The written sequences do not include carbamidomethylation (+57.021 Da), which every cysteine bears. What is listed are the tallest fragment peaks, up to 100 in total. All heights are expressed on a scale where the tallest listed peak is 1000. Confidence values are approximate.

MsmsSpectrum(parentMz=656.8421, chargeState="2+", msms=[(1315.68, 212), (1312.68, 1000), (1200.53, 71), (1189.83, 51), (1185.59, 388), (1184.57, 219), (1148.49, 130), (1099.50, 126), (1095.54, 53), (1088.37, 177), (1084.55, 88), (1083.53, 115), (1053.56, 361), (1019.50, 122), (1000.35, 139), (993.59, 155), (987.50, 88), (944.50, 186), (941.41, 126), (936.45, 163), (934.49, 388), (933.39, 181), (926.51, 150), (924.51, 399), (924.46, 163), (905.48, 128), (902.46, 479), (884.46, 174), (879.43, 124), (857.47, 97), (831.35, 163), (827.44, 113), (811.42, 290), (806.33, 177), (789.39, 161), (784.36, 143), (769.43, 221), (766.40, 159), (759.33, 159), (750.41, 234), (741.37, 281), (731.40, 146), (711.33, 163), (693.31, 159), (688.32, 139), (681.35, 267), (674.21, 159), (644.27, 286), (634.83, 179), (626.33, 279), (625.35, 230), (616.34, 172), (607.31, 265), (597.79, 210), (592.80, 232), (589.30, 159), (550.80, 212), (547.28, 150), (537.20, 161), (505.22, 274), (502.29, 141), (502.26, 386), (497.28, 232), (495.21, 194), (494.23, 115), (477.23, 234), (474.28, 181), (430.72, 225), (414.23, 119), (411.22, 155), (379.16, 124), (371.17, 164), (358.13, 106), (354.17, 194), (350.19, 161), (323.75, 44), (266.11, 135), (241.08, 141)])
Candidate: KMELADTLYTK - 99%
Modified residues: none
Elemental formula: C58H97N13O19S
Theoretical neutral mass: 1311.6744 Da
Intensity explained: 30%
Backbone bonds with an ion: 7 of 10
Species: Mus musculus
Precursor neutral mass: 1311.670 Da
Explained peaks: 371.17 [b(3)-H2O]; 411.22 [y(3)]; 474.28 [a(4)]; 502.26 [b(4)]; 592.80 [y(10)++]; 625.35 [y(5)]; 688.32 [b(6)]; 789.39 [b(7)]; 811.42 [y(7)]; 884.46 [b(8)-H2O]; 902.46 [b(8)]; 924.51 [y(8)]; 1053.56 [y(9)]; 1184.57 [y(10)]; 1312.68 [p]

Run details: Sample: Mus musculus. Recorded for this sample: material: sperm from caudal epididymis; time: 8 weeks old; multiplexed genotypes: Tmem232 knockout and wild type. Proteolytic enzyme: trypsin. Recorded on timsTOF Pro. The peak lists were processed by MaxQuant, which moves fragments of known charge to their 1+ m/z.